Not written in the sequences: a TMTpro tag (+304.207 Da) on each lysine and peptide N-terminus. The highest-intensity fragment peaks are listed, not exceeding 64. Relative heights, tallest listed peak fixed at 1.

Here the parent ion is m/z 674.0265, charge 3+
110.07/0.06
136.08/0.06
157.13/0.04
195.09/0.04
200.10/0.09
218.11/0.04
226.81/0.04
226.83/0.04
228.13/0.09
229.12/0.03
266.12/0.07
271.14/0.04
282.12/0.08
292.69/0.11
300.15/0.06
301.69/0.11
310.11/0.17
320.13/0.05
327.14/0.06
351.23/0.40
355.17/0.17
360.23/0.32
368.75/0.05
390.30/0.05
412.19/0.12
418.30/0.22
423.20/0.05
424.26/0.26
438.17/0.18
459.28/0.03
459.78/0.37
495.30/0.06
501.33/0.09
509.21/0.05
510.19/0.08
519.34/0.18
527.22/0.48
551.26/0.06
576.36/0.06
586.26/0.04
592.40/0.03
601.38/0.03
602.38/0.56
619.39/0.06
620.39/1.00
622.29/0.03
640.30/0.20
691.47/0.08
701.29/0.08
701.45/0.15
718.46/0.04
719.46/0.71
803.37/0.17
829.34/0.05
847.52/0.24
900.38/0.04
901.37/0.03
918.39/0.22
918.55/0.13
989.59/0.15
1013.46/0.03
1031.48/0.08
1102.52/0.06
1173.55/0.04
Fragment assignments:
- 218.11: y2+
- 355.17: y3+
- 412.19: y4+
- 527.22: y5+
- 640.30: y6+
- 803.37: y7+
- 918.39: y8+
- 1031.48: y9+
- 1102.52: y10+
- 1173.55: y11+
- 418.30: b1+
- 519.34: b2+
- 620.39: b3+
- 719.46: b4+
- 847.52: b5+
- 918.55: b6+
- 989.59: b7+
- 200.10: y2-H2O+
- 510.19: y5-NH3+
- 900.38: y8-H2O+
- 901.37: y8-NH3+
- 1013.46: y9-H2O+
- 501.33: b2-H2O+
- 602.38: b3-H2O+
- 701.45: b4-H2O+
- 390.30: a1+
- 592.40: a3+
- 691.47: a4+
- 195.09: int. GH
- 228.13: int. VQ
- 229.12: int. ID
- 266.12: int. HQ
- 271.14: int. QAA
- 300.15: int. AID
- 310.11: int. N(deam)GH
- 423.20: int. IN(deam)GH
- 438.17: int. N(deam)GHQ
- 110.07: immonium H
- 136.08: immonium Y
Candidate peptides:
1. ITTVQAAIDYIN(deam)GHQA, 0.99
Formula: C83[13C]7H143N21[15N]2O29
Theoretical neutral mass: 2019.0598 Da
Precursor error: -1.0 ppm
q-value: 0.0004
Measured neutral mass: 2019.058 Da
Residues the ladder does not order: Q15-A16

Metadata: Enzymatic digestion was performed using trypsin. Data were collected on Orbitrap Fusion Lumos.